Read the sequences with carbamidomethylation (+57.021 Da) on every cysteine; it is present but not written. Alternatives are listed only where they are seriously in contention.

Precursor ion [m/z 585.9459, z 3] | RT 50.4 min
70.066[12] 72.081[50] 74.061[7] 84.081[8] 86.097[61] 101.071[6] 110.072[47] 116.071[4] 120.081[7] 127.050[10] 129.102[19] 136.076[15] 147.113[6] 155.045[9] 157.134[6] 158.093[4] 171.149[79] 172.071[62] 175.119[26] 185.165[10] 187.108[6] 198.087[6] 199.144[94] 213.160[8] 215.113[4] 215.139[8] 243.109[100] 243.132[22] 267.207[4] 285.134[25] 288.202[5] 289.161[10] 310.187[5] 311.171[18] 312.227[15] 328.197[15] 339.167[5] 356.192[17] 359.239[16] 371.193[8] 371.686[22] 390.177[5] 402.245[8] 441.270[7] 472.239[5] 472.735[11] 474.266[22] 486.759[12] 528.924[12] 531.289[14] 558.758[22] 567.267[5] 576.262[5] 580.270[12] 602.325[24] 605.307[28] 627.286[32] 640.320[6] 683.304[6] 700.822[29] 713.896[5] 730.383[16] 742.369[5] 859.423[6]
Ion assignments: {"175.119": "y1", "288.202": "y2", "359.239": "y3", "474.266": "y4", "605.307": "y5", "742.369": "y6", "371.686": "y6 2+", "472.735": "y8 2+", "558.758": "y10 2+", "627.286": "y11 2+", "700.822": "y12 2+", "528.924": "y14 3+", "172.071": "b2", "243.109": "b3", "356.192": "b4", "640.320": "b6", "576.262": "b11 2+", "158.093": "y1-NH3", "155.045": "b2-NH3", "339.167": "b4-NH3", "215.113": "a3", "328.197": "a4", "580.270": "precursor-NH3 3+", "285.134": "int. FH", "74.061": "Imm-T", "86.097": "Imm-L/I", "110.072": "Imm-H", "120.081": "Imm-F"}
Call: GNAIFHGDTTHMDAIR
Assignment confidence: very high, 99%
Alternatives: none found
Mods: none
Elemental formula: C74H114N24O24S
Calculated monoisotopic mass: 1754.8159 Da
Share of listed intensity explained: 53%
Backbone bonds with an ion: 12 of 15
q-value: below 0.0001
Probably mixed in: VVLEQAEINR (2+, m/z 585.83): b2 199.144, y2 289.161, b3 312.227, y3 402.245, b4 441.270, y4 531.289, y5 602.325, y6 730.383, y7 859.423

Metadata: The biological source of the sample is Cryptococcus neoformans VNI. enzyme=trypsin. The peptides were measured on Q Exactive HF.